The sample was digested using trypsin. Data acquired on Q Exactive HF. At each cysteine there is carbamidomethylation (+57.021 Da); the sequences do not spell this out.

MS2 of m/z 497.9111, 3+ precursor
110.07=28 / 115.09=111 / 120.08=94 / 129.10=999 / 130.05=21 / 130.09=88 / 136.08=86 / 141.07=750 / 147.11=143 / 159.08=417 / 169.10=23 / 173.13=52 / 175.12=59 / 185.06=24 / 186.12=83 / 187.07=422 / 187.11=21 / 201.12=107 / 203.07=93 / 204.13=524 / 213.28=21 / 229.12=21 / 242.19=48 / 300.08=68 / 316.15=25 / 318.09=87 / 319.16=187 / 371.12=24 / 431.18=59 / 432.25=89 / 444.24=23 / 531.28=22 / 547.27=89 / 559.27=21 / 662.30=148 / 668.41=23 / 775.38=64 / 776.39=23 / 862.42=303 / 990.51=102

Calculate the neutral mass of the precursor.
The expression (m/z − 1.00728) × 3 evaluates to 1490.711 Da.

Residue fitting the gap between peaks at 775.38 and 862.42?
Between the peaks lies a gap of 87.04, matching serine (S), for which the residue mass is 87.03.

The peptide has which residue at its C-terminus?
Lysine [K].

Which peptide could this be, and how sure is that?
ADSDIKSIDDLDGK
Confidence in the match: confident

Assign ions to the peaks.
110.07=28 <?> / 115.09=111 <?> / 120.08=94 <?> / 129.10=999 <y1-H2O> / 130.05=21 <?> / 130.09=88 <y1-NH3> / 136.08=86 <?> / 141.07=750 <?> / 147.11=143 <y1> / 159.08=417 <a2> / 169.10=23 <?> / 173.13=52 <internal SI-CO> / 175.12=59 <?> / 185.06=24 <internal DS-H2O> / 186.12=83 <y2-H2O> / 187.07=422 <b2> / 187.11=21 <y2-NH3> / 201.12=107 <internal SI> / 203.07=93 <internal DS> / 204.13=524 <y2> / 213.28=21 <?> / 229.12=21 <internal DI> / 242.19=48 <internal IK> / 300.08=68 <internal DSD-H2O> / 316.15=25 <internal SDI> / 318.09=87 <internal DSD> / 319.16=187 <y3> / 371.12=24 <b4-H2O> / 431.18=59 <internal DSDI> / 432.25=89 <y4> / 444.24=23 <?> / 531.28=22 <?> / 547.27=89 <y5> / 559.27=21 <?> / 662.30=148 <y6> / 668.41=23 <?> / 775.38=64 <y7> / 776.39=23 <?> / 862.42=303 <y8> / 990.51=102 <y9>

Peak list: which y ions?
y1, y2, y3, y4, y5, y6, y7, y8 and y9.

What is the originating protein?
Basic amino acid ABC transporter substrate-binding protein (F6W70_13265, A0AAD3X2S9, Microbacterium maritypicum), residues 146 to 159.

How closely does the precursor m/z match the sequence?
Referenced to the computed m/z of 497.9106, the error is +1.0 ppm.